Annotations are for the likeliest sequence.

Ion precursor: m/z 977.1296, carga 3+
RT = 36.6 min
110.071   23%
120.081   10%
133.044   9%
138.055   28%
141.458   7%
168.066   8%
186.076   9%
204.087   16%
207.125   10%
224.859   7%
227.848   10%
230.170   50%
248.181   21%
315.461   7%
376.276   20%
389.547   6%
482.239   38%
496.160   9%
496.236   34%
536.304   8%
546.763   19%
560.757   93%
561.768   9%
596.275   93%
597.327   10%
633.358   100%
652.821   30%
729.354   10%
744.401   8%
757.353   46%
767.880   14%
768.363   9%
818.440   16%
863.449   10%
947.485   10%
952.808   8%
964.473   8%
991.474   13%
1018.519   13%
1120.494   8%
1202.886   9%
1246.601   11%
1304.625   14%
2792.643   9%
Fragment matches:
y1+ +K(tmt) 376.276
y2+ +C(cam) 536.304
y3+ +P 633.358
y5+ +GQ 818.440
y6+ +E 947.485
y7+ +A 1018.519
y10+ +GGN 1246.601
b3+ +(tmt)-YGF 597.327
b4+ +C(cam) 757.353
b6+ +PH 991.474
b6++ 496.236
b7+ +E 1120.494
b7++ 560.757
b8++ +A 596.275
b9+ +L 1304.625
b9++ 652.821
y4-NH3+ 744.401
b11-H2O++ 767.880
a4+ 729.354
Imm-H 110.071
Imm-F 120.081
Imm-C(cam) 133.044
whole tag 230.170
Likeliest peptide: (tmt)-YGFC(cam)PHEALFTMGGNAEGQPC(cam)K(tmt) (0.99)
PTMs: a TMT 6/10/11-plex tag on the N-terminus, carbamidomethylation on C4, carbamidomethylation on C21 and a TMT 6/10/11-plex tag on K22
Molecular formula: C123[13C]8H195N31[15N]2O37S3
Monoisotopic mass: 2928.3763 Da
Intensity explained: 72%
Bond coverage: 13 of 21
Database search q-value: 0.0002
From protein: 72 kDa type IV collagenase (MMP2, P08253)
Species: Homo sapiens
Precursor neutral mass: 2928.367 Da
Residues the ladder does not order: Y1-F3, P5-H6, F10-M12, G13-N15, G18-Q19

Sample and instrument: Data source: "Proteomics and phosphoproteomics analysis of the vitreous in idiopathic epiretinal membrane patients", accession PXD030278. The sample under study is from Homo sapiens. Experimental condition: material: vitreous humor. The protease used was trypsin. These are HCD spectra acquired on Orbitrap Exploris 480.